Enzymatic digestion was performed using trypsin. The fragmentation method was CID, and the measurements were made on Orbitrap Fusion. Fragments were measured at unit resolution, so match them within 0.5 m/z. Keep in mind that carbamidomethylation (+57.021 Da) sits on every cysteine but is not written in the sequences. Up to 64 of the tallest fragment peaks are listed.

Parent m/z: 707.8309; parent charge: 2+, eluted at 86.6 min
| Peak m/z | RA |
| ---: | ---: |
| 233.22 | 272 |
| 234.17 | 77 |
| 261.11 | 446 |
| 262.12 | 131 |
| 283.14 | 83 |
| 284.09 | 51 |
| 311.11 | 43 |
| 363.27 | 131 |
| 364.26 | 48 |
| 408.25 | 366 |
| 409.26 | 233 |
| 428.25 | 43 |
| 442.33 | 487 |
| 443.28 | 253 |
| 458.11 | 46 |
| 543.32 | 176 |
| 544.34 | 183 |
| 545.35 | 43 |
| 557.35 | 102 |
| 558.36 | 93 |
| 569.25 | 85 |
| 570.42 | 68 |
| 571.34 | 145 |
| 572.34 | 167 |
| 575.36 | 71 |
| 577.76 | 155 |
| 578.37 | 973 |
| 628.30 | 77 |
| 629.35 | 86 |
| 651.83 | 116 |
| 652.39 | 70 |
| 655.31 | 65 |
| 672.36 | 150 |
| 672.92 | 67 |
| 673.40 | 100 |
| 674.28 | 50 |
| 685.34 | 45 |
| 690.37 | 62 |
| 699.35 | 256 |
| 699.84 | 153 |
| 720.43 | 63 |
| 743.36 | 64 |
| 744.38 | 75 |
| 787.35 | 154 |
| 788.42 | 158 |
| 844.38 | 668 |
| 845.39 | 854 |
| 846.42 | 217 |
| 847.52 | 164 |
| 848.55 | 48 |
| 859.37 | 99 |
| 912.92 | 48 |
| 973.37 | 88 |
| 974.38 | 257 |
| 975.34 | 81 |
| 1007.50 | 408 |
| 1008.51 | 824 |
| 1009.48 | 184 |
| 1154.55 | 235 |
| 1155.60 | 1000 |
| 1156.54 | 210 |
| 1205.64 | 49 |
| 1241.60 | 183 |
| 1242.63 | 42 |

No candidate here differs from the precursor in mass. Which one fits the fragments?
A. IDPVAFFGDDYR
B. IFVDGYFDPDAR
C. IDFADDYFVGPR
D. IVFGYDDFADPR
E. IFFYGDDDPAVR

Best fit: E
The number of matched b and y ions is 2 for A, 6 for B, 2 for C, 2 for D and 14 for E.

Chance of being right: 99%
Matched peaks: y4 (442.33), y5 +D (557.35), y6 +D (672.36), y7 +D (787.35), y8 +G (844.38), y9 +Y (1007.50), y10 +F (1154.55), y10(2+) (577.76), b2 +IF (261.11), b3 +F (408.25), b4 +Y (571.34), b5 +G (628.30), b6 +D (743.36), b8 +DD (973.37), y6-NH3 (655.31), a2 (233.22), a4 (543.32)